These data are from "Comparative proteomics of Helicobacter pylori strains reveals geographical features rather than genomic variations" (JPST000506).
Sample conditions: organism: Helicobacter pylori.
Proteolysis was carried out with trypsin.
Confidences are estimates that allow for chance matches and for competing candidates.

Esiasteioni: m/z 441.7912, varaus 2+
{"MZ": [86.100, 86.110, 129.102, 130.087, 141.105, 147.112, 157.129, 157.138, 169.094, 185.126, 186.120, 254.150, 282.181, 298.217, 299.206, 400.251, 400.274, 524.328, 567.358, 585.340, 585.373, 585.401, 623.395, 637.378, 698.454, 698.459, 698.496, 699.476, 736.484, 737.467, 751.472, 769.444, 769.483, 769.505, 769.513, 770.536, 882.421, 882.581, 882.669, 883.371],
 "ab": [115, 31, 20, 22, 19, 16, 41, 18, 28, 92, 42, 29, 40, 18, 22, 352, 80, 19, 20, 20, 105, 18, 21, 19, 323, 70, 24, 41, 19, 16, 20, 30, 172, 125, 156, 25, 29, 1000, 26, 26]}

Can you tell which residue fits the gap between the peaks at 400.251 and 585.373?
Delta = 185.122; match: lysine (K) with carbamidomethylation (residue mass 185.116).

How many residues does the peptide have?
The peptide has 8 residues.

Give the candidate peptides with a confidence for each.
IALK(cam)PGVK 0.90

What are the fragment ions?
129.102,y1-H2O
130.087,y1-NH3
147.112,y1
185.126,b2
254.150,int PGV
282.181,b5-NH3++
298.217,b3
400.251,y4
585.373,y5
698.454,y6
736.484,b7
769.483,y7